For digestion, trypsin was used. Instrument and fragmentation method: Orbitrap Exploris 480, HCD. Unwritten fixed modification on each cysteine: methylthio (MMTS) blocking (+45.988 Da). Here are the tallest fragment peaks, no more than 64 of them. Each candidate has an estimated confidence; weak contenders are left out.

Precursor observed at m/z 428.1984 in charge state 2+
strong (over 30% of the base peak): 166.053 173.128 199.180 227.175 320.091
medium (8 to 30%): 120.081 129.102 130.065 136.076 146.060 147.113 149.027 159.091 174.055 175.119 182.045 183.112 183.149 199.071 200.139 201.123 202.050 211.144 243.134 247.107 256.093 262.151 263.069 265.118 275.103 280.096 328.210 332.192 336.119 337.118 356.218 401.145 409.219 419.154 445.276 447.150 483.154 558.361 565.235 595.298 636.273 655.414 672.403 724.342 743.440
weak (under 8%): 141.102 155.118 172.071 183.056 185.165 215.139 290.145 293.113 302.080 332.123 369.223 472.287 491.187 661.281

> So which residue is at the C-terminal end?
Methionine (M).

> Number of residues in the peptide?
7 residues.

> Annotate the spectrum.
136.076 Y immonium; 166.053 y1; 199.180 a2; 227.175 b2; 263.069 y2-NH3; 280.096 y2; 320.091 y3-NH3; 337.118 y3; 356.218 b3; 483.154 y4-NH3

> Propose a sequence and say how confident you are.
LLEYGNM[+15.9949] (near certain, 98%)

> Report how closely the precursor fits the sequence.
Taking 428.1995 as the calculated m/z, the error equals -2.5 ppm.